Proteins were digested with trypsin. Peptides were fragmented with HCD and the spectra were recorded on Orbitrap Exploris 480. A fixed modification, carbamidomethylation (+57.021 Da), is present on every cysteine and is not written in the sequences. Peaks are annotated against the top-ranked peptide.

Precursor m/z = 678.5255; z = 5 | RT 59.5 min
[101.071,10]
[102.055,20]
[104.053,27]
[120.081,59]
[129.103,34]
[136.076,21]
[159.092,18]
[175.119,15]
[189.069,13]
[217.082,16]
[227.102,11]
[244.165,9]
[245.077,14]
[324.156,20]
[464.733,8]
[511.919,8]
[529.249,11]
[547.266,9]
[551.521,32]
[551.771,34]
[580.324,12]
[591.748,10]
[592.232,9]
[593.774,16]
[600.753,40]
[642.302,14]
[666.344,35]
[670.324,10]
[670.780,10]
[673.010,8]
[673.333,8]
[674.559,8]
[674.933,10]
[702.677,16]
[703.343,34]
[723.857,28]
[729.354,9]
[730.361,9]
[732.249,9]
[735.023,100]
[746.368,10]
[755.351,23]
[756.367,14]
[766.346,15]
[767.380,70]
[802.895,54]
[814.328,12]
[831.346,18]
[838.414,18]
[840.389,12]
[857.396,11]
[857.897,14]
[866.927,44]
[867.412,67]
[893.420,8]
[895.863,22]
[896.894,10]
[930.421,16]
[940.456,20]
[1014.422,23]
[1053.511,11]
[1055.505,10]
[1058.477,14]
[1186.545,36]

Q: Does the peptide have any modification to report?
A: Nope.

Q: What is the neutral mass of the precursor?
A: 3387.591 Da. Working: subtract the proton mass 1.00728 from the m/z, then multiply by 5.

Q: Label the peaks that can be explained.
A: Q immonium at 101.07 | E immonium at 102.06 | M immonium at 104.05 | F immonium at 120.08 | y1 at 175.12 | b2 at 189.07 | int(SE) at 217.08 | int(EP) at 227.10 | int(EPP) at 324.16 | b9++ at 464.73 | y14+++ at 511.92 | b10++ at 529.25 | y10++ at 580.32 | b11++ at 593.77 | b12++ at 642.30 | y12++ at 666.34 | y19+++ at 670.32 | p-H2O^5 at 674.93 | y20+++ at 702.68 | b7 at 703.34 | y13++ at 723.86 | y21+++ at 735.02 | b14++ at 755.35 | y14++ at 767.38 | y15++ at 802.90 | y16++ at 838.41 | b16++ at 857.40 | b16++ iso1 at 857.90 | y17++ at 866.93 | y18++ at 940.46 | y20++ at 1053.51 | b11 at 1186.55

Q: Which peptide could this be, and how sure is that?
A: MGLGKSEPQEEPPEFGAASDGDADRNMVLGKR (confidence 99%)

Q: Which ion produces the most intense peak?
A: Identity of m/z 735.023: y21+++ - the last 21 residues (PPEFGAASDGDADRNMVLGKR), charge 3+.

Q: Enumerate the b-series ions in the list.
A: b2, b7, b9, b10, b11, b12, b14 and b16.